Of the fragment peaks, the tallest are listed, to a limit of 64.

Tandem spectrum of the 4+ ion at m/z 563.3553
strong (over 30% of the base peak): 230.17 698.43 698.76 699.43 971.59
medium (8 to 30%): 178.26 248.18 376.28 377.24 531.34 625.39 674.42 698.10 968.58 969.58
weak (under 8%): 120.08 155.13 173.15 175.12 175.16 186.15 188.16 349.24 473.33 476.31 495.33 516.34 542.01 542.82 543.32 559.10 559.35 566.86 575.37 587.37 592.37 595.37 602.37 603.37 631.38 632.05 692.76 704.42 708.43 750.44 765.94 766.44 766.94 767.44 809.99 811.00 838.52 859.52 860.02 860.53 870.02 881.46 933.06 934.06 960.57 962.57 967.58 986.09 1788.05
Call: [TMT6plex]-FVVEK[TMT6plex]AEQQK[TMT6plex]K[TMT6plex] (99%)
Modifications: a TMT 6/10/11-plex tag on the N-terminus, a TMT 6/10/11-plex tag on K5, a TMT 6/10/11-plex tag on K10 and a TMT 6/10/11-plex tag on K11
Formula: C92[13C]16H180N20[15N]4O26
Explained intensity: 28%
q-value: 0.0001
Species: Cricetulus griseus
Observed mass: 2249.392 Da
Residues the ladder does not order: Q8-K10
Labelled peaks: 120.08 imm(F), 230.17 cleaved tag, 349.24 a1, 376.28 y1, 377.24 b1, 476.31 b2, 495.33 y4++, 516.34 y7+++, 531.34 b5++, 559.10 p-NH3++++, 559.35 y8+++, 566.86 b6++, 575.37 b3, 592.37 y9+++, 595.37 y6++, 625.39 y10+++, 631.38 b7++, 704.42 b4, 750.44 b9-H2O++, 838.52 y8++

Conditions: The sample was sourced from Cricetulus griseus. The study compares the proteomes of antibody-producing Chinese hamster lung (CHL-YN) cells, antibody-producing CHO-K1 cells and Chinese hamster lung tissue. The aim is to find which features of the fast-growing CHL-YN host come from the tissue and which are unique to the cell line. Biological triplicates of each group were TMT10plex-labelled, pooled and fractionated into 24 fractions, so each run holds all groups. Conditions of this sample: tmt channels: CHO-K1-IgG cells, CHL-YN-IgG cells, lung tissue (triplicates); fraction: 24. Protein digestion was performed with trypsin. The mass spectrometer used was Orbitrap Fusion Lumos, with HCD as the fragmentation method.